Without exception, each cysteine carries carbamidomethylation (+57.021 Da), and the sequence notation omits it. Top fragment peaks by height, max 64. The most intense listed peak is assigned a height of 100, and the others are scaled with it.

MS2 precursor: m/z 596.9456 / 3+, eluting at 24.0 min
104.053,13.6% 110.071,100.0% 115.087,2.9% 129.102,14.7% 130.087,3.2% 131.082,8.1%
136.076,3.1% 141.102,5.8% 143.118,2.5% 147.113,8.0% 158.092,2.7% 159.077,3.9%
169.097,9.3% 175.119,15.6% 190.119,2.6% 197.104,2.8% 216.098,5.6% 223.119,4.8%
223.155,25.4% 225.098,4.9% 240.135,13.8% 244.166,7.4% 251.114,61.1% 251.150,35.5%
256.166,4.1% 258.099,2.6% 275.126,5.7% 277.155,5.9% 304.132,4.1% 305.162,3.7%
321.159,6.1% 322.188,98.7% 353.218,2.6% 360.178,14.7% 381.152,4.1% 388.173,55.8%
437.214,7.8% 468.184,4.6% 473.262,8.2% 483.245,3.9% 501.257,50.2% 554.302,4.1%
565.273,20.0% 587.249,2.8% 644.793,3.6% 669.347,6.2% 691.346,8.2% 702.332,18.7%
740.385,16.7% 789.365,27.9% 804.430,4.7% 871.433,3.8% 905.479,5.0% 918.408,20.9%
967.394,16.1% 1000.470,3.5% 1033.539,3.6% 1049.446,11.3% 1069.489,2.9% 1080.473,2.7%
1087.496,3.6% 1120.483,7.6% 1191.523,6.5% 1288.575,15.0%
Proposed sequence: [Acetyl]-AHHLPAAMESHQDFR
Probability: 99%
Lower-ranked matches: none in contention
Modified residues: acetylation on the N-terminus
Share of listed intensity explained: 85%
From protein: PML-RARA-regulated adapter molecule 1 (PRAM1, Q96QH2)
Organism: Homo sapiens
Neutral mass: 1787.815 Da
Residues the ladder does not order: A1-H2
What each peak is:
y1 +R	175.119
y2 +F	322.188
y3 +D	437.214
y4 +Q	565.273
y5 +H	702.332
y6 +S	789.365
y7 +E	918.408
y8 +M	1049.446
y9 +A	1120.483
y10 +A	1191.523
y11 +P	1288.575
y11++	644.793
b2 +[Acetyl]-AH	251.114
b3 +H	388.173
b4 +L	501.257
b6 +PA	669.347
b7 +A	740.385
b8 +M	871.433
b9 +E	1000.470
b10 +S	1087.496
y1-NH3	158.092
y2-NH3	305.162
b4-H2O	483.245
b10-H2O	1069.489
a2	223.119
a3	360.178
a4	473.262
internal-PA-CO	141.102
internal-PA	169.097
internal-SH-CO	197.104
internal-HL-CO	223.155
internal-SH	225.098
internal-PAA	240.135
internal-HL	251.150
internal-HH	275.126
internal-LPAA	353.218
internal-HQD	381.152
internal-SHQD	468.184
internal-PAAMES	587.249
Imm-M	104.053
Imm-H	110.071

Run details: The sample was taken from Homo sapiens. The sample: clinical group: histologically normal; time: adult; material: monocytes; extract: basic reversed-phase peptide fractionation; method: basic reversed-phase fractionation, LTQ Orbitrap Velos; fraction: 02. The peptides result from digestion with trypsin. Which fragmentation method? HCD.